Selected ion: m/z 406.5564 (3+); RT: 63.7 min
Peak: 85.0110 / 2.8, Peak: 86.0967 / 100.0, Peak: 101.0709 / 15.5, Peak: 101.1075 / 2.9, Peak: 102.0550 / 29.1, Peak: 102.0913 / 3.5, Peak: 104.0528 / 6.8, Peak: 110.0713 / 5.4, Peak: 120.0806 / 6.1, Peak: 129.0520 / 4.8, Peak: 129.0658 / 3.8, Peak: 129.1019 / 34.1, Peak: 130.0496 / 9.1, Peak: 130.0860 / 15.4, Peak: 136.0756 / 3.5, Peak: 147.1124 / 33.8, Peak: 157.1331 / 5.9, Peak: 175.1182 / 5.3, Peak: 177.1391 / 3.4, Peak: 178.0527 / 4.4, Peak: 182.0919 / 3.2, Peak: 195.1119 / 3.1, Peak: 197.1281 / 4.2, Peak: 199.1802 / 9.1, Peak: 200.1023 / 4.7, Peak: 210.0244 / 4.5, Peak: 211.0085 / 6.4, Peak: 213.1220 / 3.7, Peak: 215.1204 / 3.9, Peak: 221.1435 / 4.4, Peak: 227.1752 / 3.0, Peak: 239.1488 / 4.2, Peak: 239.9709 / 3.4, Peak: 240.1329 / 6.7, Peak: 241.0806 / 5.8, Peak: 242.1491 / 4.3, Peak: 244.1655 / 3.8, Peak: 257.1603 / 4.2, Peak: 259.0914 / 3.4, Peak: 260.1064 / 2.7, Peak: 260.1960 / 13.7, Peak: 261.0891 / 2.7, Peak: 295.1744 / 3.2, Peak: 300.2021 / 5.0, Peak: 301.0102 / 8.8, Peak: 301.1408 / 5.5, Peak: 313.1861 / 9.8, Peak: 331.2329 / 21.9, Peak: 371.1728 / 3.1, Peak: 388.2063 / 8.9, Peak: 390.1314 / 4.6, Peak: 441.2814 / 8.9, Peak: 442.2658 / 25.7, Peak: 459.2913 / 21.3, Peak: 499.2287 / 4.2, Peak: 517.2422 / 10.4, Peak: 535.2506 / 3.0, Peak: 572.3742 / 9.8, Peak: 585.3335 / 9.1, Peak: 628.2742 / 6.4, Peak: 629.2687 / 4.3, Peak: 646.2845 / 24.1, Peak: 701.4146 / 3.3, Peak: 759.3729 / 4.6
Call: KQMEELQALK (99%)
Modified residues: none; Calculated mass: 1216.6486 Da; Cleavages seen: 7 of 9; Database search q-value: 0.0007; Neutral mass: 1216.647 Da; Residues the ladder does not order: K1-Q2, M3-E4
Matched peaks:
147.1124 → y1+
260.1960 → y2+
331.2329 → y3+
459.2913 → y4+
572.3742 → y5+
701.4146 → y6+
257.1603 → b2+
517.2422 → b4+
646.2845 → b5+
759.3729 → b6+
129.1019 → y1-H2O+
130.0860 → y1-NH3+
441.2814 → y4-H2O+
442.2658 → y4-NH3+
239.1488 → b2-H2O+
240.1329 → b2-NH3+
120.0806 → b2-H2O++
371.1728 → b3-NH3+
499.2287 → b4-H2O+
628.2742 → b5-H2O+
101.1075 → a1+
200.1023 → int(QA)
241.0806 → int(EE-H2O)
242.1491 → int(LQ)
259.0914 → int(EE)
260.1064 → int(QM)
261.0891 → int(ME)
313.1861 → int(LQA)
390.1314 → int(MEE)
86.0967 → imm. L/I
101.0709 → imm. Q
102.0550 → imm. E
104.0528 → imm. M

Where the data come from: The study covers Homo sapiens and Mus musculus. The proteins had been digested by trypsin. MS/MS acquired on Q Exactive.